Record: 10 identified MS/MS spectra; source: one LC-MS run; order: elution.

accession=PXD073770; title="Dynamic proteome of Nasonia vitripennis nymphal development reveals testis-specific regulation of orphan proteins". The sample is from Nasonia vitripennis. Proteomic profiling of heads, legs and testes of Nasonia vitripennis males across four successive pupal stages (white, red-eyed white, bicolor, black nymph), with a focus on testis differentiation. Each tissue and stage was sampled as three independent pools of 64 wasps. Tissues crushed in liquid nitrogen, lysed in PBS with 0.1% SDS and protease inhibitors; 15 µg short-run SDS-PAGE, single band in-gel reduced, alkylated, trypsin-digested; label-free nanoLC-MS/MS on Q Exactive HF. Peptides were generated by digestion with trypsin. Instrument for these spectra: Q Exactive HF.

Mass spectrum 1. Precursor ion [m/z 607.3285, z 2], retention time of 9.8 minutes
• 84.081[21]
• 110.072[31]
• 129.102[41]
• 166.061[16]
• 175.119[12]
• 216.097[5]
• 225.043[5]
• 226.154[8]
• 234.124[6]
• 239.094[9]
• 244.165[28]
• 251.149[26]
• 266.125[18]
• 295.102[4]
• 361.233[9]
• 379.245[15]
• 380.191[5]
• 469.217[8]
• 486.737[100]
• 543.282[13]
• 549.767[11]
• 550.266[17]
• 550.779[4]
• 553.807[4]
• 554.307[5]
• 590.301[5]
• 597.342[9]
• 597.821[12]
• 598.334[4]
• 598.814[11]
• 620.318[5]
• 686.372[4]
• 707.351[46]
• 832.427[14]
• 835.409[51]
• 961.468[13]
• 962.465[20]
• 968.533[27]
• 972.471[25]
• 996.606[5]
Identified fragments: imm. K-NH3 = 84.08, imm. H = 110.07, y1 = 175.12, internal QS = 216.10, internal IH = 251.15, internal HQ = 266.13, b3-H2O = 361.23, b3 = 379.25, y8++ = 486.74, y9++ = 543.28, prec-NH3++ = 598.81, y5 = 620.32, y6 = 707.35, y7 = 835.41, y8 = 972.47
Ranking:
* KIHQSTAIC[Carbamidomethyl]R, 99%
Modified residues: carbamidomethylation on C9
Precursor mass error: +2.2 ppm
Source protein: glutathione transferase (100115049, A0A7M6US12)
Position in protein: 60-69
Measured neutral mass: 1212.642 Da

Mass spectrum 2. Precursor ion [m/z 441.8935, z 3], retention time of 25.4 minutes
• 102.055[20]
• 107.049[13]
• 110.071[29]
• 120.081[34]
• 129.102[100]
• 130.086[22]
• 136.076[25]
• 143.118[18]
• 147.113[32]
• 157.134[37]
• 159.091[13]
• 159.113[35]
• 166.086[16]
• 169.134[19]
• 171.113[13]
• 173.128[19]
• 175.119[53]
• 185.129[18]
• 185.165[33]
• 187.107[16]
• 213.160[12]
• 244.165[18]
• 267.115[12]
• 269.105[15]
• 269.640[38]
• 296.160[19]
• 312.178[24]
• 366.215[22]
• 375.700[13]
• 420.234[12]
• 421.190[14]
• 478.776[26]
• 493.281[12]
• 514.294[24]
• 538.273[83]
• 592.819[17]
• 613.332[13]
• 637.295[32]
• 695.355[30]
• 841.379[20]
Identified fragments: imm. E = 102.06, imm. H = 110.07, y1 = 175.12, y4++ = 269.64, b3-NH3 = 296.16, y2 = 312.18, b4-H2O = 366.22, y7++ = 421.19, y4 = 538.27, y7 = 841.38
Ranking:
* QALAVSTDPEHR, 90%
Modified residues: none
Precursor mass error: +0.6 ppm
Measured neutral mass: 1322.659 Da

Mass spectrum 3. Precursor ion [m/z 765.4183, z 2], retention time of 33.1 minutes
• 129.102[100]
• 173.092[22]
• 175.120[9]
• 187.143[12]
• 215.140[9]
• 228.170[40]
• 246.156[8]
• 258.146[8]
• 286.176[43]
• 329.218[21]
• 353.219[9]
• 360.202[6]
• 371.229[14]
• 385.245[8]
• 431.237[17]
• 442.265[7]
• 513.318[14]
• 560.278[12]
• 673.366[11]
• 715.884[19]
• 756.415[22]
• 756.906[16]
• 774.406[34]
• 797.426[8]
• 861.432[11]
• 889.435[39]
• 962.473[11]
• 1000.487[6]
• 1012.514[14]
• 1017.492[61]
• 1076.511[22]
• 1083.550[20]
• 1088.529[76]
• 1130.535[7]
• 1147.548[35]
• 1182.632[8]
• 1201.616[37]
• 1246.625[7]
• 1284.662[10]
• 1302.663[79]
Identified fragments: y1 = 175.12, internal TL-CO = 187.14, internal TL = 215.14, b2 = 228.17, y2 = 246.16, internal TLA = 286.18, b3 = 329.22, y3 = 360.20, y4 = 431.24, y5 = 560.28, y6 = 673.37, y13++ = 715.88, b7 = 756.42, prec-NH3++ = 756.91, y7 = 774.41, y8 = 889.44, y9 = 1017.49, y10 = 1088.53, y11 = 1201.62, b12 = 1284.66, y12 = 1302.66
Ranking:
* VKTLAQDTLEANAR, 99%
Modified residues: none
Precursor mass error: +0.7 ppm
Source protein: Glucosamine-6-phosphate isomerase (100115436, A0A7M7GHZ8)
Position in protein: 159-172
Measured neutral mass: 1528.822 Da

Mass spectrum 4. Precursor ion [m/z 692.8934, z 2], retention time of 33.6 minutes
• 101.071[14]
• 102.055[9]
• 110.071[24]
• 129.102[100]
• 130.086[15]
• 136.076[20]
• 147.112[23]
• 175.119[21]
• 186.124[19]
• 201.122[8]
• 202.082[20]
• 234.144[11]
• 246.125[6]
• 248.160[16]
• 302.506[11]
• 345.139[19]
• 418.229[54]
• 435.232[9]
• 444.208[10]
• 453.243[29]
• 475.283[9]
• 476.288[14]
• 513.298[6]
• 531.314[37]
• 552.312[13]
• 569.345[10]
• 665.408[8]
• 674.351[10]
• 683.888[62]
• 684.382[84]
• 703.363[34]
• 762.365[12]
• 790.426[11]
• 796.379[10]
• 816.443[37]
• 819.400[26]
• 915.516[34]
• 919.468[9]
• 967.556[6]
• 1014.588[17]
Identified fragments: a1 = 101.07, y1-H2O = 129.10, y1-NH3 = 130.09, y1 = 147.11, internal GK = 186.12, y2 = 234.14, y4 = 418.23, b5-NH3 = 453.24, b10-H2O++ = 475.28, y5-H2O = 513.30, y5 = 531.31, b6-NH3 = 552.31, b6 = 569.35, b7-NH3 = 665.41, prec-H2O++ = 683.89, prec-NH3++ = 684.38, y7 = 703.36, y8 = 816.44, y9 = 915.52, b10 = 967.56, y10 = 1014.59
Ranking:
* QGGKVVIGDLPSSK, 99%
Modified residues: none
Precursor mass error: +0.0 ppm
Source protein: 3-hydroxyacyl-CoA dehydrogenase type-2 (100114736, A0A7M7G9I7)
Position in protein: 27-40
Measured neutral mass: 1383.772 Da

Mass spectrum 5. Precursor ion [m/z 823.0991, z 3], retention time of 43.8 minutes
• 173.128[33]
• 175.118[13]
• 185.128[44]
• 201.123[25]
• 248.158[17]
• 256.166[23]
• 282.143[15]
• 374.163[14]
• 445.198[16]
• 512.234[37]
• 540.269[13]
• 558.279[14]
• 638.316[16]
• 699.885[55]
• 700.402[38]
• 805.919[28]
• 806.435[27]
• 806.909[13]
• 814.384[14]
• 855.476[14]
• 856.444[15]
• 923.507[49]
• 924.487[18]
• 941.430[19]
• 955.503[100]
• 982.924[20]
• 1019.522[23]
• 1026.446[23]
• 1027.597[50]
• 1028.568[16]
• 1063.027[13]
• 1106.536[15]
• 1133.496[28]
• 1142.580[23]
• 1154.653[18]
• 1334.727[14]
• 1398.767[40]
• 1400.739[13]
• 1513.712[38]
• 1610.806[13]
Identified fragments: b2 = 185.13, y2 = 248.16, b3 = 256.17, internal PTTPD = 512.23, b7-H2O = 540.27, b7 = 558.28, y12++ = 699.89, y14++ = 805.92, y15++ = 856.44, y17++ = 955.50, y19++ = 1019.52, y20++ = 1063.03, y21++ = 1106.54, y10 = 1154.65, y12 = 1398.77, y14 = 1610.81
Ranking:
* AIASSGAPTTPDPM[Oxidation]PTKQPELITK, 90%
Modified residues: oxidation on M14
Precursor mass error: +3.2 ppm
Source protein: Carboxylic ester hydrolase (A0A7M7Q8N1)
Position in protein: 230-253
Measured neutral mass: 2466.275 Da

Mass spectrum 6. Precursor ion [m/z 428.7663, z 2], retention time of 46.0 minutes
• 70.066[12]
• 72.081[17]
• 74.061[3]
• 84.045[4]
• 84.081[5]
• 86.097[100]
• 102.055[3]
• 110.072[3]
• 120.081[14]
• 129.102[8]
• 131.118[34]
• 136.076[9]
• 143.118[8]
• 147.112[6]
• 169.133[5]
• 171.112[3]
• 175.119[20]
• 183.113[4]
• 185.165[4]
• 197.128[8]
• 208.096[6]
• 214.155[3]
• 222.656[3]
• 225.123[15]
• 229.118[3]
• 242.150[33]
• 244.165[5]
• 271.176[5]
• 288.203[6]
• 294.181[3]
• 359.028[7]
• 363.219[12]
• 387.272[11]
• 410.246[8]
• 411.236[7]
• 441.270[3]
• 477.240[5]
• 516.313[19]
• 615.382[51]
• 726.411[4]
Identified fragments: imm. V = 72.08, imm. E-H2O = 84.05, imm. L/I = 86.10, imm. E = 102.06, y1 = 175.12, a2 = 214.16, b2-NH3 = 225.12, internal VE = 229.12, b2 = 242.15, y2-NH3 = 271.18, y2 = 288.20, y6-H2O++ = 363.22, y3 = 387.27, internal VEVL = 441.27, y4 = 516.31, y5 = 615.38, y6-NH3 = 726.41
Ranking:
* LQVEVLR, 99%
Modified residues: none
Precursor mass error: +0.3 ppm
Measured neutral mass: 855.518 Da

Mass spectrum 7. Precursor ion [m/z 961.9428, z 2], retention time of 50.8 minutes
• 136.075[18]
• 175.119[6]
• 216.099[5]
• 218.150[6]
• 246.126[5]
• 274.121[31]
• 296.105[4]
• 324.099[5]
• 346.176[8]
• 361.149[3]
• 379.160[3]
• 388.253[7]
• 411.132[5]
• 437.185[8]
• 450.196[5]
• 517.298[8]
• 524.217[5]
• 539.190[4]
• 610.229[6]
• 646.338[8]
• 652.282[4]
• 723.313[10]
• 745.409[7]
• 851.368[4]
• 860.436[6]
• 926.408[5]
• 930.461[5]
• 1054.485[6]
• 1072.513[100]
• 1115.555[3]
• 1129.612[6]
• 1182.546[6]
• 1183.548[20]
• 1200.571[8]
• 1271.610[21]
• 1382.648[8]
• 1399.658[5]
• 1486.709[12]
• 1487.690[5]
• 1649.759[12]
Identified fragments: imm. Y = 136.08, internal SQ = 216.10, y2 = 218.15, a2 = 246.13, b2 = 274.12, internal C[Carbamidomethyl]Y-CO = 296.11, internal C[Carbamidomethyl]Y = 324.10, internal YSQ-H2O = 361.15, internal YSQ = 379.16, y4 = 388.25, internal C[Carbamidomethyl]YS = 411.13, b3 = 437.19, internal YSQA = 450.20, y5 = 517.30, b4 = 524.22, internal C[Carbamidomethyl]YSQ = 539.19, y6 = 646.34, b5 = 652.28, b6 = 723.31, y7 = 745.41, b7 = 851.37, y8 = 860.44, y10 = 1072.51, y11-NH3 = 1183.55, y11 = 1200.57, y12 = 1271.61, y13-NH3 = 1382.65, y13 = 1399.66, y14 = 1486.71, y15 = 1649.76
Ranking:
* IC[Carbamidomethyl]YSQAQPDDVEEGLAK, 99%
Modified residues: carbamidomethylation on C2
Precursor mass error: -0.9 ppm
Source protein: Aminotransferase class I/classII large domain-containing protein (A0A7M7QAB3)
Position in protein: 458-474
Measured neutral mass: 1921.871 Da

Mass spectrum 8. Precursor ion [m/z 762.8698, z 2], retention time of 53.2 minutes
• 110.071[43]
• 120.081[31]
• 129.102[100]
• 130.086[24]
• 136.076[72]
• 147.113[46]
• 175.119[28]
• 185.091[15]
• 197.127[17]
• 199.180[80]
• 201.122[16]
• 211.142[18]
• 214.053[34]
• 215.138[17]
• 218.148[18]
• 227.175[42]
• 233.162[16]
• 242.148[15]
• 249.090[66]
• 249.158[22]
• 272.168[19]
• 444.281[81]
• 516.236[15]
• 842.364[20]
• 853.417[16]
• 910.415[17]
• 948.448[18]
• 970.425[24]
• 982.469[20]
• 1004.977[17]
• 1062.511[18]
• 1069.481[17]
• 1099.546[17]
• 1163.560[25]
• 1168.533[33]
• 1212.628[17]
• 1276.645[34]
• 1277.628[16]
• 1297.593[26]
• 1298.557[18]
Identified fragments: y1-H2O = 129.10, y1-NH3 = 130.09, y1 = 147.11, b2-CH4SO = 185.09, b2 = 249.09, y4 = 444.28, y9 = 1062.51, y10 = 1163.56, y11 = 1276.65
Ranking:
* TM[Oxidation]LTDM[Oxidation]DQLPSIK, 90%
Modified residues: oxidation on M2 and oxidation on M6
Precursor mass error: +2.6 ppm
Source protein: CRAL-TRIO domain-containing protein (100120907, A0A7M7GDK3)
Position in protein: 57-69
Measured neutral mass: 1523.725 Da

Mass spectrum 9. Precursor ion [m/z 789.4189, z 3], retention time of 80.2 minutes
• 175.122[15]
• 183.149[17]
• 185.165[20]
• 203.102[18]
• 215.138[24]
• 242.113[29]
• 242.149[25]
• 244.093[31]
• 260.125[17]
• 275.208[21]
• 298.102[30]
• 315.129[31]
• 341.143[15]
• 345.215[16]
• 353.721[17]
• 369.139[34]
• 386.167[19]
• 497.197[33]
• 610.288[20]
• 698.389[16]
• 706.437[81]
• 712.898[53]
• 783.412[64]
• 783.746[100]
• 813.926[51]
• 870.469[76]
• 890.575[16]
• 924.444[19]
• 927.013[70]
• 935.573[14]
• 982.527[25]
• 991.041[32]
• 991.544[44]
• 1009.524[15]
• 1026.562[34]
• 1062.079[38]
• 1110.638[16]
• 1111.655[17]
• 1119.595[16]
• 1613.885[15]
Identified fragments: internal QL = 242.15, b2 = 244.09, y2 = 275.21, b3-NH3 = 298.10, b3 = 315.13, b4-NH3 = 369.14, b4 = 386.17, b5-NH3 = 497.20, b6-NH3 = 610.29, y12++ = 712.90, prec-H2O+++ = 783.41, prec-NH3+++ = 783.75, y14++ = 813.93, y15++ = 870.47, b9-H2O = 924.44, y16++ = 927.01, y17-NH3++ = 982.53, y17++ = 991.04, y17++ isotope = 991.54, y18++ = 1026.56, y19++ = 1062.08, y20++ = 1119.60
Ranking:
* QDAAQLLSDARFDFALESLKK, 99%
Modified residues: none
Precursor mass error: +3.0 ppm
Source protein: Serpin domain-containing protein (A0A7M6UNT5)
Position in protein: 38-58
Measured neutral mass: 2365.235 Da

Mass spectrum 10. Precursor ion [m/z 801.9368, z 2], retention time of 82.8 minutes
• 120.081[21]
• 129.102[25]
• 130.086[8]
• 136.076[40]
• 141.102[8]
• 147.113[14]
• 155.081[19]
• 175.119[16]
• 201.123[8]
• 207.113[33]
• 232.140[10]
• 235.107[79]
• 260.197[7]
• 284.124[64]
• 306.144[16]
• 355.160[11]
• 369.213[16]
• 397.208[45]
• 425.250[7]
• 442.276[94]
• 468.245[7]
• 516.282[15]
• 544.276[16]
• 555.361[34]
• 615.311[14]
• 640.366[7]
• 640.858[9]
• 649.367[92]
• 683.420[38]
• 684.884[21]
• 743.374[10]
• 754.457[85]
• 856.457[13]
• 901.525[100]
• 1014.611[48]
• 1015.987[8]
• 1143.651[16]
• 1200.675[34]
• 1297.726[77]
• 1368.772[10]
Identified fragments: imm. F = 120.08, imm. Y = 136.08, internal PG = 155.08, y1 = 175.12, a2 = 207.11, y2 = 232.14, b2 = 235.11, internal PGE = 284.12, b3 = 306.14, internal APGE = 355.16, internal PGEL = 397.21, y4-NH3 = 425.25, y4 = 442.28, internal PGELF = 544.28, y5 = 555.36, internal PGELFA = 615.31, y12-H2O++ = 640.37, y12-NH3++ = 640.86, y12++ = 649.37, y6 = 683.42, y13++ = 684.88, y7 = 754.46, y8 = 901.53, y9 = 1014.61, y10 = 1143.65, y11 = 1200.68, y12 = 1297.73, y13 = 1368.77
Ranking:
* YAAPGELFAQLPLGR, 99%
Modified residues: none
Precursor mass error: +1.5 ppm
Source protein: RNA helicase (100680149, A0A7M7GCF6)
Position in protein: 294-308
Measured neutral mass: 1601.859 Da